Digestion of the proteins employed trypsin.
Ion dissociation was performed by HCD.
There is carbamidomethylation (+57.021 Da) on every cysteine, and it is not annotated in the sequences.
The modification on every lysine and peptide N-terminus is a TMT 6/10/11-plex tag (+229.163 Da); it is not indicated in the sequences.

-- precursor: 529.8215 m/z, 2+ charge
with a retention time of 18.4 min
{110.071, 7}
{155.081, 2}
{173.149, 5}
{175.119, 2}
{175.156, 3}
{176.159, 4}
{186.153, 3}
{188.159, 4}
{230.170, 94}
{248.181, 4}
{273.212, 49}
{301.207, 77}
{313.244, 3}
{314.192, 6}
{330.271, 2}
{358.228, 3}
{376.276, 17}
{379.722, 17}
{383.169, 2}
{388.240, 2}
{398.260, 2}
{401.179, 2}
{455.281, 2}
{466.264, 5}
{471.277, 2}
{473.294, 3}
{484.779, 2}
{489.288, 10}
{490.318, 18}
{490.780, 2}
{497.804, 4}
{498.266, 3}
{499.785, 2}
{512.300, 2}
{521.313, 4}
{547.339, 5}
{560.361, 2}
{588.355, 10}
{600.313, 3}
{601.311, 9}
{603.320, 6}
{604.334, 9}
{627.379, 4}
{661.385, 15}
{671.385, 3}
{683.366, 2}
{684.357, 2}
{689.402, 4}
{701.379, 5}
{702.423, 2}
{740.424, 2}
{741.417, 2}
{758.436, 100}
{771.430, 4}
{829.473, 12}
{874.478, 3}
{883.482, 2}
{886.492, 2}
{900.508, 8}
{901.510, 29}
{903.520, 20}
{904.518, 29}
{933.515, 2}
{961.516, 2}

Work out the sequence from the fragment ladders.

Precursor neutral mass is 1057.628 Da (m/z 529.8215, charge state 2+).

y-ion ladder, read starting at the C-terminus, from H2O plus a proton (19.018):
y1 376.276: +357.258 = K(+229.16)
y2 490.318: +114.042 = N
y3 547.339: +57.021 = G
y(n) 661.385: +114.046 = possibly N, or G + G
y(n) 758.436: +97.051 = P
From the final y ion to the full peptide (MH+): 300.20 = A with the terminal +229.16

b fragments, read from the N-terminus, starting with one proton (1.007):
b1 301.207: +300.200 = A with the terminal +229.16
b2 398.260: +97.053 = P
b3 455.281: +57.021 = G
b4 512.300: +57.019 = G
b6 683.366: +171.066 = a gap that could be G + N
The last b ion falls 357.26 short of MH+ minus water, which corresponds to K(+229.16)

Matched peptide: APGGGNK. Calculated mass: 1057.629 Da.

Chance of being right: 98%
Peaks accounted for:
  376.28 y1
  490.32 y2
  547.34 y3
  661.39 y5
  758.44 y6
  379.72 y6++
  301.21 b1
  398.26 b2
  455.28 b3
  512.30 b4
  683.37 b6
  473.29 y2-NH3
  741.42 y6-NH3
  273.21 a1
  521.31 p-NH3++
  155.08 PG internal
  383.17 PGGGN internal
  230.17 cleaved tag